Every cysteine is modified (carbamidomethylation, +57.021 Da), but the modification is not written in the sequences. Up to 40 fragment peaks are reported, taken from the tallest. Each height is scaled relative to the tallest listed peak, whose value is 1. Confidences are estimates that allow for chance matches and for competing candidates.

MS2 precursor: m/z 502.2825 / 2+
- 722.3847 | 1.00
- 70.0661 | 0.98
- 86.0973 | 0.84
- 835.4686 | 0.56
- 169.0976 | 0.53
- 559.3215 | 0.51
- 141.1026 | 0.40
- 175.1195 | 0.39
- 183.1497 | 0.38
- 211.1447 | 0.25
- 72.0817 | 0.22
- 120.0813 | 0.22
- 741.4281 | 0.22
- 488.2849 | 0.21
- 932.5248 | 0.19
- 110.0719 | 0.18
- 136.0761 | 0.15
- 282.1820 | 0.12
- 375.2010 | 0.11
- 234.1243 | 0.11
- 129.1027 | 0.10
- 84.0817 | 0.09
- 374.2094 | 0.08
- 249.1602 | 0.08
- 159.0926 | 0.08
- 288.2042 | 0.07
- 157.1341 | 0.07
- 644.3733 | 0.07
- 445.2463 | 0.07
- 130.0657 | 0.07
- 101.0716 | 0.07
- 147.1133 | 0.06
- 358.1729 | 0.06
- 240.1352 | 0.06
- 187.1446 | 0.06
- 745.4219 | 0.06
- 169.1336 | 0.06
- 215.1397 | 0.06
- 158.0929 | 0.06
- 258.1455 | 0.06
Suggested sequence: APLYALAER - 99%
Modifications: none
Molecular formula: C46H74N12O13
Calculated mass: 1002.5498 Da
Precursor error: +0.6 ppm
Explained intensity: 77%
Bond coverage: 7 of 8
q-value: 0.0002
From protein: Trehalose 6-phosphate phosphatase (otsB, A0ABY3Z1I4)
Residues: 171-179
Precursor neutral mass: 1002.550 Da
Fragment annotation:
175.1195,y1
375.2010,y3
488.2849,y4
559.3215,y5
722.3847,y6
835.4686,y7
932.5248,y8
169.0976,b2
282.1820,b3
445.2463,b4
158.0929,y1-NH3
358.1729,y3-NH3
141.1026,a2
183.1497,int. PL-CO
211.1447,int. PL
374.2094,int. PLY
70.0661,immonium P
86.0973,immonium L/I
136.0761,immonium Y

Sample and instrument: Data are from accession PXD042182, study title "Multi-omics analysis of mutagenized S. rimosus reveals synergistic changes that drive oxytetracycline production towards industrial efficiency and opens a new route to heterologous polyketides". Organism: Streptomyces rimosus subsp. rimosus. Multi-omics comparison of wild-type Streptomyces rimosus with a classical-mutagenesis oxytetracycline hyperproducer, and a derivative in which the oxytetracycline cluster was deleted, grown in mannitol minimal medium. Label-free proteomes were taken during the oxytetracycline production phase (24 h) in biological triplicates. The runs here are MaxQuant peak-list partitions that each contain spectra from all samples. The protease here was trypsin. Recorded on Q Exactive HF. The peak lists were processed by MaxQuant, which moves fragments of known charge to their 1+ m/z.